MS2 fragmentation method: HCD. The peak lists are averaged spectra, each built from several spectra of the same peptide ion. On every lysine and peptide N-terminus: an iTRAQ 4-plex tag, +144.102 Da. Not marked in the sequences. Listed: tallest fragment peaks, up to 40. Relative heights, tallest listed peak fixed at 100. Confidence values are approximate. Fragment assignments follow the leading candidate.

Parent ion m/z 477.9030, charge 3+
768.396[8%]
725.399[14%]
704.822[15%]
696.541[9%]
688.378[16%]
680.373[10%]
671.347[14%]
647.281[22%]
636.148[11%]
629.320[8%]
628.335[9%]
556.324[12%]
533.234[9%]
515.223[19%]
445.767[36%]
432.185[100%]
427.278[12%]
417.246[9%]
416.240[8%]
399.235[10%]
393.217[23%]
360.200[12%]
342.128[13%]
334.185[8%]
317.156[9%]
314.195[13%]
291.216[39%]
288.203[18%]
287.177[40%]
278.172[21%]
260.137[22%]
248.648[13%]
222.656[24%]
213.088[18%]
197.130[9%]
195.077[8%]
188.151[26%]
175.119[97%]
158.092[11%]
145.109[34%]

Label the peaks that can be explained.
175.119,y_1
222.656,y_3++
287.177,y_4++
688.378,y_5
393.217,y_6++
260.137,b_1
317.156,b_2
432.185,b_3
533.234,b_4
647.281,b_5
158.092,y_1-NH3
314.195,y_2-NH3
427.278,y_3-NH3
556.324,y_4-NH3
278.172,y_4-H2O++
671.347,y_5-NH3
768.396,y_6-NH3
515.223,b_4-H2O
213.088,internal PD
342.128,internal PDE
399.235,internal EIR
145.109,cleaved tag

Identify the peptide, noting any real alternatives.
DGDTNPDEIRR (confidence 99%)

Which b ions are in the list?
b1, b2, b3, b4 and b5.

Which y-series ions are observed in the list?
y1, y3, y4, y5 and y6.

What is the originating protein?
Protein PLASTID TRANSCRIPTIONALLY ACTIVE 10 (PTAC10, F4JF21), residues 363 to 373.

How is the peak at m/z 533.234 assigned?
The peak at m/z 533.234 is the ion b_4, which here means the first 4 residues (DGDT), charge 1+.